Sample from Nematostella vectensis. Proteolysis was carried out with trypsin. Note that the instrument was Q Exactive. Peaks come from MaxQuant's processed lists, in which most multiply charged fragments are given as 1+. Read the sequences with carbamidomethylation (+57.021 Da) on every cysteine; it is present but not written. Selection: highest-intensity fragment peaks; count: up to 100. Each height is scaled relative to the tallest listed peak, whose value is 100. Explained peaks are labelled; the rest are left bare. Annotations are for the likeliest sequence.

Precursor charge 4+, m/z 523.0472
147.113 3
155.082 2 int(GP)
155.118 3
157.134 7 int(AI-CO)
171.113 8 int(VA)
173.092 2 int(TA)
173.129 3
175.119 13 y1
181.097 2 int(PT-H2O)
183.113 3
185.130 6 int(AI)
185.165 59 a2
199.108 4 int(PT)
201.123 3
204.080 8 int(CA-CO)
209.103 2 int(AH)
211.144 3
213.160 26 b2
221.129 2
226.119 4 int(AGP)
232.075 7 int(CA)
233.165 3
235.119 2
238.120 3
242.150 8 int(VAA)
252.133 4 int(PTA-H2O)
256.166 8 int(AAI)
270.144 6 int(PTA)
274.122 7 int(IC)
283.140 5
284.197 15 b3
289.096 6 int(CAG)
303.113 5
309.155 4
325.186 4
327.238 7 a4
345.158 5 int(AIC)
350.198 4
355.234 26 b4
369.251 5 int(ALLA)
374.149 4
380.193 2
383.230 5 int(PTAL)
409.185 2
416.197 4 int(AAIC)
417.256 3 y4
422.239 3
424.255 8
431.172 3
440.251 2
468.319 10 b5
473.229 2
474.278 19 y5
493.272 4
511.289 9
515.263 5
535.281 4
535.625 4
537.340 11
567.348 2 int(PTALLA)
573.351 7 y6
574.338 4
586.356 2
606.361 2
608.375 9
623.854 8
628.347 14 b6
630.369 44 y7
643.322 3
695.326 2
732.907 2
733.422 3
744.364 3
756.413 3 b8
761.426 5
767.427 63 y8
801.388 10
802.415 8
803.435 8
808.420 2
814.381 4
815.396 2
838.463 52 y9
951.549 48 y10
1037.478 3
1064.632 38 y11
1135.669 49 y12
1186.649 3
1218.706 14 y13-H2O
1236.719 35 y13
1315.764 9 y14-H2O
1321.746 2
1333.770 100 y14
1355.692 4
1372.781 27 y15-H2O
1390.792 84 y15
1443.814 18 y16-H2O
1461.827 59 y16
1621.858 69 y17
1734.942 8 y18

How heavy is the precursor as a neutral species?
Neutral mass: 2088.160 Da; formula: (m/z − 1.00728) × 4.

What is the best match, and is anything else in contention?
IVAAICAGPTALLAHGVGGGKR
ID confidence: 99%
Other candidates: none close

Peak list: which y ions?
y1, y4, y5, y6, y7, y8, y9, y10, y11, y12, y13, y14, y15, y16, y17 and y18.

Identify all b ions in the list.
b2, b3, b4, b5, b6 and b8.

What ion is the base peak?
The ion at m/z 1333.770 is y14, corresponding to the last 14 residues (PTALLAHGVGGGKR), charge 1+.

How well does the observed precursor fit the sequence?
Against the calculated m/z of 523.0479, the error is -1.4 ppm.